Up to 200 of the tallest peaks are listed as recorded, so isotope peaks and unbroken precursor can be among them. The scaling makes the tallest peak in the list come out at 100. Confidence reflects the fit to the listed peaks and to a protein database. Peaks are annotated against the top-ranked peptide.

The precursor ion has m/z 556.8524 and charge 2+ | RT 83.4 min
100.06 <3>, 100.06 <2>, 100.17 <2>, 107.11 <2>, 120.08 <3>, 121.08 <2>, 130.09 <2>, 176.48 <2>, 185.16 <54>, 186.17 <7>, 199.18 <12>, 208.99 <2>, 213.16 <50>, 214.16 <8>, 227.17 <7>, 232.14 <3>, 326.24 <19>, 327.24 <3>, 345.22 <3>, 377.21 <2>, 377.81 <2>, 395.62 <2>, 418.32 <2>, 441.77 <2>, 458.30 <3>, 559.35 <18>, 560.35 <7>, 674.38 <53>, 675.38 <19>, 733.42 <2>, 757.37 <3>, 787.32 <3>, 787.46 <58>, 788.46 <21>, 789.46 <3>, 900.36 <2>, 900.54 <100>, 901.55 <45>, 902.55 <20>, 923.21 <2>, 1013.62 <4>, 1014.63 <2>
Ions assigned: [(232.14, "y2"), (345.22, "y3"), (458.30, "y4"), (559.35, "y5"), (674.38, "y6"), (787.46, "y7"), (900.54, "y8"), (1013.62, "y9"), (213.16, "b2"), (326.24, "b3"), (441.77, "y8-H2O++"), (185.16, "a2"), (199.18, "internal-IL-CO"), (227.17, "internal-IL"), (186.17, "a2 isotope"), (214.16, "b2 isotope"), (327.24, "b3 isotope"), (560.35, "y5 isotope"), (675.38, "y6 isotope"), (788.46, "y7 isotope"), (789.46, "y7 2nd isotope"), (901.55, "y8 isotope"), (902.55, "y8 2nd isotope")]
Proposed sequence: VILLDTLLGR (99%)
Modifications: none | Calculated monoisotopic mass: 1111.6965 Da | Intensity explained: 93% | Bond coverage: 8 of 9 | Species: Homo sapiens | Cleavage: one end was not made by the enzyme | Residues whose order the peaks leave open: G9-R10

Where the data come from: Material from Homo sapiens was analysed. Global proteomics of tracheal aspirate and plasma from intubated extremely premature infants with lung injury, to find the composition and origin of lung fluid proteins and candidate biomarkers of later respiratory outcome. This deposit contains tracheal aspirate and plasma runs from different infants. Recorded for this sample: material: tracheal aspirate; clinical group: intubated premature infant with lung injury. Digestion was done with trypsin. Fragmentation: HCD; instrument: Q Exactive.